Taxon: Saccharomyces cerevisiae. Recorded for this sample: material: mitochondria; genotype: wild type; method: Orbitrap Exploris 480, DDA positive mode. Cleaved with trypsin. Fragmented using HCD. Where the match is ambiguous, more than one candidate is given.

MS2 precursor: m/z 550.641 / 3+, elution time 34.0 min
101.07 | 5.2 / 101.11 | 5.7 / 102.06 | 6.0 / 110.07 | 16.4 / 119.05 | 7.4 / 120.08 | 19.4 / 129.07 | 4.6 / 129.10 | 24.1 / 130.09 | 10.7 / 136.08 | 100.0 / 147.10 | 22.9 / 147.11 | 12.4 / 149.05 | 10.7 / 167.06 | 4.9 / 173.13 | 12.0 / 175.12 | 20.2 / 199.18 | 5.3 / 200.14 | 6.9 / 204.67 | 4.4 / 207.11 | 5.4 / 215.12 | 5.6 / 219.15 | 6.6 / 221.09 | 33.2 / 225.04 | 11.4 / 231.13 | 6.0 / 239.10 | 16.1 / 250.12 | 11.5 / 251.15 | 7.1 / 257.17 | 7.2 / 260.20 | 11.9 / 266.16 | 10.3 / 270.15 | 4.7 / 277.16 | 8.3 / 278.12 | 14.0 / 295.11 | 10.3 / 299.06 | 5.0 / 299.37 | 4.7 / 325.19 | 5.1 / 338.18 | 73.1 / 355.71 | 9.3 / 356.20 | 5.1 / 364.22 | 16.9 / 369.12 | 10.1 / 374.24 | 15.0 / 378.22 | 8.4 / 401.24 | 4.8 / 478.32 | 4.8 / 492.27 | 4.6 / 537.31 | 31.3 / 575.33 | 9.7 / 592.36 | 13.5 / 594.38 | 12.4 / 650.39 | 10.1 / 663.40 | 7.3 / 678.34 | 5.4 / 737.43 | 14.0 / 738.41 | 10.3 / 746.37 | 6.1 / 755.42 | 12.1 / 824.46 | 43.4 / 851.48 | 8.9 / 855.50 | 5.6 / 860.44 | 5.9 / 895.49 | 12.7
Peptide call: KHIVNYASSLYNLK
Probability: 0.99
Mods: none
Elemental formula: C76H120N20O21
Bonds covered: 11 of 13
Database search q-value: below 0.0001
From protein: Small ribosomal subunit protein mS43 (MRP1, P10662)
Protein positions: 78-91
Taxon: Saccharomyces cerevisiae
Measured neutral mass: 1648.901 Da
Peak labels:
101.07 | 5.2 (?) / 101.11 | 5.7 (a1) / 102.06 | 6.0 (?) / 110.07 | 16.4 (H immonium) / 119.05 | 7.4 (?) / 120.08 | 19.4 (?) / 129.07 | 4.6 (?) / 129.10 | 24.1 (y1-H2O) / 130.09 | 10.7 (y1-NH3) / 136.08 | 100.0 (Y immonium) / 147.10 | 22.9 (?) / 147.11 | 12.4 (y1) / 149.05 | 10.7 (?) / 167.06 | 4.9 (?) / 173.13 | 12.0 (?) / 175.12 | 20.2 (?) / 199.18 | 5.3 (?) / 200.14 | 6.9 (?) / 204.67 | 4.4 (?) / 207.11 | 5.4 (?) / 215.12 | 5.6 (?) / 219.15 | 6.6 (?) / 221.09 | 33.2 (?) / 225.04 | 11.4 (?) / 231.13 | 6.0 (?) / 239.10 | 16.1 (?) / 250.12 | 11.5 (NY-CO internal) / 251.15 | 7.1 (HI internal) / 257.17 | 7.2 (?) / 260.20 | 11.9 (y2) / 266.16 | 10.3 (b2) / 270.15 | 4.7 (?) / 277.16 | 8.3 (LY internal) / 278.12 | 14.0 (NY internal) / 295.11 | 10.3 (?) / 299.06 | 5.0 (?) / 299.37 | 4.7 (?) / 325.19 | 5.1 (?) / 338.18 | 73.1 (?) / 355.71 | 9.3 (?) / 356.20 | 5.1 (?) / 364.22 | 16.9 (?) / 369.12 | 10.1 (?) / 374.24 | 15.0 (y3) / 378.22 | 8.4 (b6(2+)) / 401.24 | 4.8 (?) / 478.32 | 4.8 (b4) / 492.27 | 4.6 (?) / 537.31 | 31.3 (y4) / 575.33 | 9.7 (b5-NH3) / 592.36 | 13.5 (b5) / 594.38 | 12.4 (?) / 650.39 | 10.1 (y5) / 663.40 | 7.3 (?) / 678.34 | 5.4 (?) / 737.43 | 14.0 (y6) / 738.41 | 10.3 (?) / 746.37 | 6.1 (?) / 755.42 | 12.1 (b6) / 824.46 | 43.4 (y7) / 851.48 | 8.9 (?) / 855.50 | 5.6 (?) / 860.44 | 5.9 (?) / 895.49 | 12.7 (y8)